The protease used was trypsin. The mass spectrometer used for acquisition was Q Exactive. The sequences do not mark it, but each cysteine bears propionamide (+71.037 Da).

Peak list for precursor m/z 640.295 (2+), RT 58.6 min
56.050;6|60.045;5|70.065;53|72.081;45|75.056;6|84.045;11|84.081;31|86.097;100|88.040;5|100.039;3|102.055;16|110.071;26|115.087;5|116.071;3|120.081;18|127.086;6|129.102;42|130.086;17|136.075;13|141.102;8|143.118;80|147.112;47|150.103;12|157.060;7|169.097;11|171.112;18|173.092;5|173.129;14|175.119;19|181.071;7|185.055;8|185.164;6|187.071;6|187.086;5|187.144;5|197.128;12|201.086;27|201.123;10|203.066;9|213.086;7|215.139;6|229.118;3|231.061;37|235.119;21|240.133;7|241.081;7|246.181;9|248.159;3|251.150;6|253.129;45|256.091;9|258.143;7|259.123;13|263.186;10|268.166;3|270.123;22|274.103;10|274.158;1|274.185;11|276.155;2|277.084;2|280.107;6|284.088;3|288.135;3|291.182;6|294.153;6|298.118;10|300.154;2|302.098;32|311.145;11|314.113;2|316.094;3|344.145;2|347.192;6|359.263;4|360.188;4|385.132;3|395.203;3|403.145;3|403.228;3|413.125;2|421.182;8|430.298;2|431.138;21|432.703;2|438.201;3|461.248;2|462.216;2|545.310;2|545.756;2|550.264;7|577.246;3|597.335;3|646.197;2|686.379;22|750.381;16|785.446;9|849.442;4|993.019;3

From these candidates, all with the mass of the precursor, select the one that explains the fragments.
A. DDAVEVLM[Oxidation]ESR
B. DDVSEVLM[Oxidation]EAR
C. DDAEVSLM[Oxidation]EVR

Option: C; peptide: DDAEVSLM[Oxidation]EVR. Counting the matched b and y ions gives 4 for A, 2 for B and 9 for C.

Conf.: 0.99
Ions assigned: 86.10 = imm. L/I; 72.08 = imm. V; 231.06 = b2; 302.10 = b3; 686.38 = y6-CH4SO; 431.14 = b4; 175.12 = y1; 750.38 = y6; 102.06 = imm. E; 274.19 = y2; 84.05 = imm. E-H2O; 274.10 = a3; 785.45 = y7-CH4SO; 203.07 = a2; 550.26 = y4; 60.05 = imm. S; 88.04 = a1; 849.44 = y7; 403.23 = y3; 403.15 = a4; 284.09 = b3-H2O; 413.13 = b4-H2O; 300.15 = int(AEV)